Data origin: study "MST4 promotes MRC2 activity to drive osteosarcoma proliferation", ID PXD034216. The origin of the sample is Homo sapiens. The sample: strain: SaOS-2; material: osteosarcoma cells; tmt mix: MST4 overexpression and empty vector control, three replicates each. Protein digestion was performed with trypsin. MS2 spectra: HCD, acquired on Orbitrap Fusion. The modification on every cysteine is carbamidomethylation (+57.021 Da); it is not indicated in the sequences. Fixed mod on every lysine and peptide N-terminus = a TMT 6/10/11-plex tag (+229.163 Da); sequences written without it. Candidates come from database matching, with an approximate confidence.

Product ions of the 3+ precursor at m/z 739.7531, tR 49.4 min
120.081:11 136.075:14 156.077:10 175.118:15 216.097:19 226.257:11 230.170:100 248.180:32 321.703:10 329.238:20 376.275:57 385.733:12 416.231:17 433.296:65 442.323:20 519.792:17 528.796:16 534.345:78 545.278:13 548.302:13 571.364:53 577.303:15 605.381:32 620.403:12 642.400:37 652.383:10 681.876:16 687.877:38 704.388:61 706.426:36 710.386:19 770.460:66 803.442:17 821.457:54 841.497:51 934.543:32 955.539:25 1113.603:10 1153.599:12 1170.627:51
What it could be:
- VLEAQANTGGIIDTATGK, 99%
Calculated monoisotopic mass: 2216.2418 Da | Error: -2.0 ppm | Matched intensity: 70% | Protein match: Microtubule-actin cross-linking factor 1, isoforms 1/2/3/4/5 (MACF1, Q9UPN3) | Protein positions: 2688-2705 | Species: Homo sapiens
Marked peaks: 216.097 = internal-NT | 230.170 = whole tag | 329.238 = b1 | 376.275 = y1 | 433.296 = y2 | 442.323 = b2 | 534.345 = y3 | 571.364 = b3 | 605.381 = y4 | 642.400 = b4 | 706.426 = y5 | 770.460 = b5 | 803.442 = y6-H2O | 821.457 = y6 | 841.497 = b6 | 934.543 = y7 | 955.539 = b7 | 1113.603 = b9 | 1153.599 = b10-NH3 | 1170.627 = b10